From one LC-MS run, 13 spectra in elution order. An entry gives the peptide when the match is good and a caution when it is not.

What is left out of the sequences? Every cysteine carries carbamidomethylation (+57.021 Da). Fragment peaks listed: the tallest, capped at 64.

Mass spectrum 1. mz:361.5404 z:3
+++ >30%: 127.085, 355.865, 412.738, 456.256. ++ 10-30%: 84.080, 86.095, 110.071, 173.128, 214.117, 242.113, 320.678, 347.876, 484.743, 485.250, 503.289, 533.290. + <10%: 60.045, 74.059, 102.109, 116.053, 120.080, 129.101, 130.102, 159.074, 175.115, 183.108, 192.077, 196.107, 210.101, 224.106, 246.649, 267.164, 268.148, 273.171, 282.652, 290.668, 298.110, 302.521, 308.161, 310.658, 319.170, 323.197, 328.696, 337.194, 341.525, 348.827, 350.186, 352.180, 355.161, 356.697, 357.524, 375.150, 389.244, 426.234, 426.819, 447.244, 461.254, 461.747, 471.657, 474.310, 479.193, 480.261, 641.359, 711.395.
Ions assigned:
m/z 175.115: y1
m/z 389.244: y3
m/z 503.289: y5
m/z 320.678: y6²⁺
m/z 711.395: y7
m/z 412.738: y8²⁺
m/z 456.256: y9²⁺
m/z 290.668: b5²⁺
m/z 319.170: b6²⁺
m/z 447.244: y9-H2O²⁺
m/z 242.113: b2-NH3
m/z 426.234: b4-NH3
m/z 310.658: b6-NH3²⁺
m/z 355.865: prec-NH3³⁺
m/z 60.045: S immonium
m/z 74.059: T immonium
m/z 86.095: L/I immonium
m/z 110.071: H immonium
Best match: K[Carbamyl]SLAHGGLTR, 0.85
Elemental formula: C45H79N17O14
Theoretical neutral mass: 1081.5992 Da
Matched intensity: 48%

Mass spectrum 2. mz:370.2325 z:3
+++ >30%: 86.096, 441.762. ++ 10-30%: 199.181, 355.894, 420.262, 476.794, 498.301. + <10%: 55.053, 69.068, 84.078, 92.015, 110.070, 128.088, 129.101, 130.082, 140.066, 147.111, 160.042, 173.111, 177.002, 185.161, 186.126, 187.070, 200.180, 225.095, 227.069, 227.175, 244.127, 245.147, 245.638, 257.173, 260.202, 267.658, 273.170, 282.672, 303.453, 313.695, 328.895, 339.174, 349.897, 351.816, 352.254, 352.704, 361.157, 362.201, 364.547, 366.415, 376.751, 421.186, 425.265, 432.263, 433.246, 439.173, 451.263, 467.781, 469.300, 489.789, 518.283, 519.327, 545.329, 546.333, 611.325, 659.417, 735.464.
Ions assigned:
m/z 147.111: y1
m/z 432.263: y3
m/z 545.329: y4
m/z 273.170: y4²⁺
m/z 441.762: y7²⁺
m/z 498.301: y8²⁺
m/z 227.175: b2
m/z 451.263: b4
m/z 282.672: b5²⁺
m/z 129.101: y1-H2O
m/z 244.127: y2-NH3
m/z 433.246: y7-NH3²⁺
m/z 489.789: y8-NH3²⁺
m/z 546.333: b5-H2O
m/z 659.417: b6-H2O
m/z 199.181: a2
m/z 225.095: internal SH
m/z 86.096: L/I immonium
m/z 110.070: H immonium
Best match: ILSHLIK[Carbamyl]NK, 0.90
Elemental formula: C50H89N15O13
Theoretical neutral mass: 1107.6764 Da
Matched intensity: 61%

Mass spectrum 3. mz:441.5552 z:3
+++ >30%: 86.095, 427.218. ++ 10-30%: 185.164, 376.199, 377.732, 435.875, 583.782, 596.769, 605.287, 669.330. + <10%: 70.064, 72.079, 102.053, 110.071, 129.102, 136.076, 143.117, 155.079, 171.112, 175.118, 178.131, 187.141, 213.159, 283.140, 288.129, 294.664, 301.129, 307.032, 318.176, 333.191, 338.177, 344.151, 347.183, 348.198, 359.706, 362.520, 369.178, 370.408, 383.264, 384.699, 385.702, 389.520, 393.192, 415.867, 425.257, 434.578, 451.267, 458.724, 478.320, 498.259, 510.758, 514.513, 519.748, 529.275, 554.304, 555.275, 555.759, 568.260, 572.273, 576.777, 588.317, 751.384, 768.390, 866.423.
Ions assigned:
m/z 175.118: y1
m/z 338.177: y2
m/z 451.267: y3
m/z 588.317: y4
m/z 294.664: y4²⁺
m/z 751.384: y5
m/z 376.199: y5²⁺
m/z 866.423: y6
m/z 576.777: y8²⁺
m/z 605.287: y9²⁺
m/z 171.112: b2
m/z 572.273: b5
m/z 510.758: y7-NH3²⁺
m/z 568.260: y8-NH3²⁺
m/z 596.769: y9-NH3²⁺
m/z 143.117: a2
m/z 435.875: prec-NH3³⁺
m/z 301.129: internal YH
m/z 86.095: L/I immonium
m/z 110.071: H immonium
m/z 136.076: Y immonium
Best match: LGDK[Carbamyl]DYHLYR, 0.85
Elemental formula: C59H87N17O18
Theoretical neutral mass: 1321.6415 Da
Matched intensity: 49%

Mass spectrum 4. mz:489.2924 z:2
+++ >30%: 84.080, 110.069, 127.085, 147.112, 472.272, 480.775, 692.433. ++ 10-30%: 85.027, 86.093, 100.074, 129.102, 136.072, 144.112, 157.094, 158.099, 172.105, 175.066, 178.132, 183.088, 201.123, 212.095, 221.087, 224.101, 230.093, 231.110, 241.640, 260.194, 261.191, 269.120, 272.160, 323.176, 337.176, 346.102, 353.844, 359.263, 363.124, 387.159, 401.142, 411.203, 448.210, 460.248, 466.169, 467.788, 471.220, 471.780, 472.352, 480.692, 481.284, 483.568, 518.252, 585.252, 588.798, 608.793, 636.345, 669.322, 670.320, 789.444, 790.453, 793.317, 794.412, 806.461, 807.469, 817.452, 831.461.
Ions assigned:
m/z 147.112: y1
m/z 260.194: y2
m/z 359.263: y3
m/z 472.352: y4
m/z 692.433: y6
m/z 806.461: y7
m/z 831.461: b7
m/z 129.102: y1-H2O
m/z 789.444: y7-NH3
m/z 269.120: b2-NH3
m/z 144.112: a1
m/z 480.775: prec-NH3²⁺
m/z 84.080: K-NH3 immonium
m/z 86.093: L/I immonium
m/z 136.072: Y immonium
Best match: K[Carbamyl]NGYIVIK, 0.80; or [Carbamyl]-KNGYIVIK, 0.10
The fragments leave the site open.

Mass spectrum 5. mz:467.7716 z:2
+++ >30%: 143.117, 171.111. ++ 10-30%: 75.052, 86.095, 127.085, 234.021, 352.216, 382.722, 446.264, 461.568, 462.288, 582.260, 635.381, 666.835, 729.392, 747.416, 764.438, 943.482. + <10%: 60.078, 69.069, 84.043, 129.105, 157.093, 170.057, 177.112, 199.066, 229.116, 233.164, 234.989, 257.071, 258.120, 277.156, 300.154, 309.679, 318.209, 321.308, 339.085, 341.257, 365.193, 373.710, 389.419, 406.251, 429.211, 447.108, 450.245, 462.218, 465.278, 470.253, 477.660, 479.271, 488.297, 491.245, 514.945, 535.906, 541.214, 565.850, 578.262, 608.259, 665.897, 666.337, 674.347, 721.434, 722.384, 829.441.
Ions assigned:
m/z 318.209: y2
m/z 465.278: y3
m/z 635.381: y5
m/z 764.438: y6
m/z 382.722: y6²⁺
m/z 171.111: b2
m/z 300.154: b3
m/z 470.253: b5
m/z 309.679: y5-NH3²⁺
m/z 747.416: y6-NH3
m/z 373.710: y6-H2O²⁺
m/z 143.117: a2
m/z 84.043: E-H2O immonium
m/z 86.095: L/I immonium
Best match: GIEGLFK[Carbamyl]K, 0.50; or GIEGLFKK[Carbamyl], 0.30
The fragments leave the site open.

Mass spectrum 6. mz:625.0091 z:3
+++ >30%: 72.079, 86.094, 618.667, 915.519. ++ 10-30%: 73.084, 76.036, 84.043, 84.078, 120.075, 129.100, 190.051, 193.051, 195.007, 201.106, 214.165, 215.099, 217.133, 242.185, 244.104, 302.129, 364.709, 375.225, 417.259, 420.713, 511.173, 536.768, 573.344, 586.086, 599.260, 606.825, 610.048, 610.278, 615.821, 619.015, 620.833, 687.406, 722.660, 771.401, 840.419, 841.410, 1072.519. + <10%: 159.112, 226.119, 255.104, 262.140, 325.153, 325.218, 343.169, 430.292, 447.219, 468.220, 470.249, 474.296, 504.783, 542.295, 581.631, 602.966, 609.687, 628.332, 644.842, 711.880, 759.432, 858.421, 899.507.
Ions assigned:
m/z 262.140: y2
m/z 375.225: y3
m/z 474.296: y4
m/z 687.406: y6
m/z 915.519: y8
m/z 242.185: b2
m/z 771.401: b7
m/z 858.421: b8
m/z 1072.519: b10
m/z 536.768: b10²⁺
m/z 606.825: y11-NH3²⁺
m/z 840.419: b8-H2O
m/z 841.410: b8-NH3
m/z 420.713: b8-H2O²⁺
m/z 470.249: b9-H2O²⁺
m/z 618.667: prec-H2O³⁺
m/z 72.079: V immonium
m/z 84.043: E-H2O immonium
m/z 86.094: L/I immonium
Best match: KLTENGQSVDLNVVLDK via the M+1 peak, 0.99
Elemental formula: C80H138N22O29
Theoretical neutral mass: 1871.0000 Da
Matched intensity: 46%

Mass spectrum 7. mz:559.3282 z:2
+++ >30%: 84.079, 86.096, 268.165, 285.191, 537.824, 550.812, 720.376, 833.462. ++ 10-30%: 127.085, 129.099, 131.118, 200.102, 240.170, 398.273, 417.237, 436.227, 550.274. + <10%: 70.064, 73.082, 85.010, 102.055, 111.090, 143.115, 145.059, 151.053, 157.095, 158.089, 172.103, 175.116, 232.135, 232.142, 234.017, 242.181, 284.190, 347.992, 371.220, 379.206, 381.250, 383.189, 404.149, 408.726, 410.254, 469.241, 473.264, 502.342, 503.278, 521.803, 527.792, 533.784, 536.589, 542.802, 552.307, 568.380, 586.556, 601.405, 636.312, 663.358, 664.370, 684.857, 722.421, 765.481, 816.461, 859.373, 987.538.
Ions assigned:
m/z 175.116: y1
m/z 232.142: y2
m/z 379.206: y3
m/z 436.227: y4
m/z 550.274: y5
m/z 663.358: y6
m/z 720.376: y7
m/z 833.462: y8
m/z 417.237: y8²⁺
m/z 285.191: b2
m/z 398.273: b3
m/z 568.380: b5
m/z 408.726: y8-NH3²⁺
m/z 987.538: y9-NH3
m/z 268.165: b2-NH3
m/z 381.250: b3-NH3
m/z 722.421: b7-NH3
m/z 550.812: prec-NH3²⁺
m/z 86.096: L/I immonium
Best match: IK[Carbamyl]IGINGFGR, 0.80; or [Carbamyl]-IKIGINGFGR, 0.10
The fragments leave the site open.

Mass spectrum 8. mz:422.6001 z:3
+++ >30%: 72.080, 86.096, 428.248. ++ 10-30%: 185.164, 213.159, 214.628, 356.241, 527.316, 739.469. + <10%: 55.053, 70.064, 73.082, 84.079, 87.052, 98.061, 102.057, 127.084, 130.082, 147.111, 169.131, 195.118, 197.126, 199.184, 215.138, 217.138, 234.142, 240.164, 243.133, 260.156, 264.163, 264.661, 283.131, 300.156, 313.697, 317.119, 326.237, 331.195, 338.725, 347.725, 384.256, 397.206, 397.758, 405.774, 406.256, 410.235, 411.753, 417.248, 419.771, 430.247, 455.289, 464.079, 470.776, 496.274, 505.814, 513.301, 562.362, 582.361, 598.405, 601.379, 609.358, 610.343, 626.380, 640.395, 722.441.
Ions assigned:
m/z 147.111: y1
m/z 234.142: y2
m/z 331.195: y3
m/z 428.248: y4
m/z 214.628: y4²⁺
m/z 527.316: y5
m/z 264.163: y5²⁺
m/z 640.395: y6
m/z 406.256: y7²⁺
m/z 470.776: y8²⁺
m/z 213.159: b2
m/z 326.237: b3
m/z 455.289: b4
m/z 626.380: b5
m/z 313.697: b5²⁺
m/z 739.469: b6
m/z 419.771: b7²⁺
m/z 410.235: y4-H2O
m/z 609.358: b5-NH3
m/z 722.441: b6-NH3
m/z 185.164: a2
m/z 169.131: internal VP-CO
m/z 197.126: internal VP
m/z 215.138: internal IE-CO
m/z 243.133: internal IE
m/z 384.256: internal K[Carbamyl]IV
m/z 513.301: internal EK[Carbamyl]IV
m/z 70.064: P immonium
m/z 72.080: V immonium
m/z 84.079: K-NH3 immonium
m/z 86.096: L/I immonium
m/z 73.082: V immonium 13C
Best match: VLIEK[Carbamyl]IVPPSK, 0.90
Elemental formula: C59H104N14O16
Theoretical neutral mass: 1264.7755 Da
Matched intensity: 83%

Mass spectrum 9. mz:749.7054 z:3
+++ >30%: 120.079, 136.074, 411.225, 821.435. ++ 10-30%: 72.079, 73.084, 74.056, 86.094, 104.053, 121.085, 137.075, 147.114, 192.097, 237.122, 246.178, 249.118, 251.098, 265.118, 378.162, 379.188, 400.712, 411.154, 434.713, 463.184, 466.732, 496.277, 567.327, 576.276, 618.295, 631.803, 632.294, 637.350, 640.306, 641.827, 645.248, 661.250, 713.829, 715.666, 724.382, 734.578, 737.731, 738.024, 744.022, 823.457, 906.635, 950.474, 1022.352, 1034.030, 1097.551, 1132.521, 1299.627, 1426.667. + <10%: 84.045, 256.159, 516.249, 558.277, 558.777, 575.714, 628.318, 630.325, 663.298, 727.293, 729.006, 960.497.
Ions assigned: none made
Best match: unidentified

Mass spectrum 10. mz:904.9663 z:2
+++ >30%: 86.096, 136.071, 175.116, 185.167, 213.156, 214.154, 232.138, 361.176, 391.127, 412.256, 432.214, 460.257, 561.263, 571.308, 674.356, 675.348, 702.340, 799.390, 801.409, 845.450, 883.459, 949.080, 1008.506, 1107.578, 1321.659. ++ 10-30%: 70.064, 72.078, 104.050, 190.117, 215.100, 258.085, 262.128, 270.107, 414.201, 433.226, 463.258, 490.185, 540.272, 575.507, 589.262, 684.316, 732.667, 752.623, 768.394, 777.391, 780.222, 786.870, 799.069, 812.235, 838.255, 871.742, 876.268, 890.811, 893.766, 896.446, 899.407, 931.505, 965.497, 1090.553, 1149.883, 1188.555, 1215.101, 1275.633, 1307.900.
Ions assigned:
m/z 175.116: y1
m/z 232.138: y2
m/z 361.176: y3
m/z 432.214: y4
m/z 561.263: y5
m/z 674.356: y6
m/z 845.450: y7
m/z 1008.506: y8
m/z 1107.578: y9
m/z 1321.659: y11
m/z 213.156: b2
m/z 702.340: b7
m/z 801.409: b8
m/z 414.201: y4-H2O
m/z 1090.553: y9-NH3
m/z 185.167: a2
m/z 896.446: prec-NH3²⁺
m/z 215.100: internal DV
m/z 72.078: V immonium
m/z 86.096: L/I immonium
m/z 104.050: M immonium
m/z 136.071: Y immonium
Best match: VLSGMDVVYK[Carbamyl]IEAEGR, 0.90
Elemental formula: C78H129N21O26S
Theoretical neutral mass: 1807.9138 Da
Matched intensity: 45%

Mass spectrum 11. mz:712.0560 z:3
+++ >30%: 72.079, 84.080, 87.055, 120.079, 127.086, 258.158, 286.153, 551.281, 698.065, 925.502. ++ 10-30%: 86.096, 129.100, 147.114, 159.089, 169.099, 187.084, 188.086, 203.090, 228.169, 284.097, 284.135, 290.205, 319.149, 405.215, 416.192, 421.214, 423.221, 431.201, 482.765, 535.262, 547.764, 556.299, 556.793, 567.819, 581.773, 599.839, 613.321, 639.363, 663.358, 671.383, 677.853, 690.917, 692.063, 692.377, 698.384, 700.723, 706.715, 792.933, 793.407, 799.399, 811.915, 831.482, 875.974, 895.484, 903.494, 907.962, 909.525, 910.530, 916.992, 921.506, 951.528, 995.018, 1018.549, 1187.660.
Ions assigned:
m/z 147.114: y1
m/z 423.221: y3
m/z 551.281: y4
m/z 793.407: y6
m/z 921.506: y7
m/z 286.153: b2
m/z 671.383: b10²⁺
m/z 129.100: y1-H2O
m/z 405.215: y3-H2O
m/z 903.494: y7-H2O
m/z 258.158: a2
m/z 72.079: V immonium
m/z 84.080: K-NH3 immonium
m/z 86.096: L/I immonium
m/z 87.055: N immonium
m/z 120.079: F immonium
m/z 159.089: W immonium
Best match: VWVK[Carbamyl]PWLNFKELQEFK, 0.25; or VWVKPWLNFK[Carbamyl]ELQEFK, 0.15
The fragments leave the site open.

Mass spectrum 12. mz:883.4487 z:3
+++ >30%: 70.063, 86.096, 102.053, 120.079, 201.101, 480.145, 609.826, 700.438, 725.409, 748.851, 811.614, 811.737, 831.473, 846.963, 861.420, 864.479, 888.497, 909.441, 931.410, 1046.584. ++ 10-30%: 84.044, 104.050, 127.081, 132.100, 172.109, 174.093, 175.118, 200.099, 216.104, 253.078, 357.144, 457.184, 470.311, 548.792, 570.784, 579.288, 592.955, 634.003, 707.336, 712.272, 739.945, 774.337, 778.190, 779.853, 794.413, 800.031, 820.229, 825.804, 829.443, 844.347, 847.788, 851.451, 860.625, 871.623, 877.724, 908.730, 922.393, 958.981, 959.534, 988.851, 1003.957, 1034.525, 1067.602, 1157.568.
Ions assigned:
m/z 175.118: y1
m/z 700.438: y6
m/z 831.473: y7
m/z 888.497: y8
m/z 959.534: y9
m/z 1046.584: y10
m/z 609.826: y12²⁺
m/z 200.099: b2
m/z 931.410: b9
m/z 1157.568: b11
m/z 579.288: b11²⁺
m/z 909.441: b19²⁺
m/z 794.413: y16-NH3²⁺
m/z 570.784: b11-NH3²⁺
m/z 707.336: b14-NH3²⁺
m/z 172.109: a2
m/z 84.044: E-H2O immonium
m/z 86.096: L/I immonium
m/z 104.050: M immonium
Best match: AQGESESAK[Carbamyl]LISDATASAGMGLIELR, 0.35

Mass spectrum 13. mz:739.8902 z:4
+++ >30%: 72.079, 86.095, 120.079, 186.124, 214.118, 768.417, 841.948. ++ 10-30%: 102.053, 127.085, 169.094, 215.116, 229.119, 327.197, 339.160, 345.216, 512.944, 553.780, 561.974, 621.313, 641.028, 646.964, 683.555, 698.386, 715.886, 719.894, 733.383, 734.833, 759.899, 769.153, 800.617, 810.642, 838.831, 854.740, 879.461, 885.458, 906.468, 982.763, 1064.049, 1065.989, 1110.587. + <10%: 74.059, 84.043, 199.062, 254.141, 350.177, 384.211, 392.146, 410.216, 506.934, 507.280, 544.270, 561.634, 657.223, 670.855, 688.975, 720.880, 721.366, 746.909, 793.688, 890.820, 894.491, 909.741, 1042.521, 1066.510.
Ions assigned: none made
Best match: none found

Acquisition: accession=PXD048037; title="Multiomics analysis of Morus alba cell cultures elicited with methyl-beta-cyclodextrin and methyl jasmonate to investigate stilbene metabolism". This one is from Morus alba. Conditions of this sample: material: suspension culture cells; extract: total protein, phenol extraction, tryptic digest. Protein digestion was performed with trypsin. Acquisition details: instrument 6550 iFunnel Q-TOF LC/MS, fragmentation CID.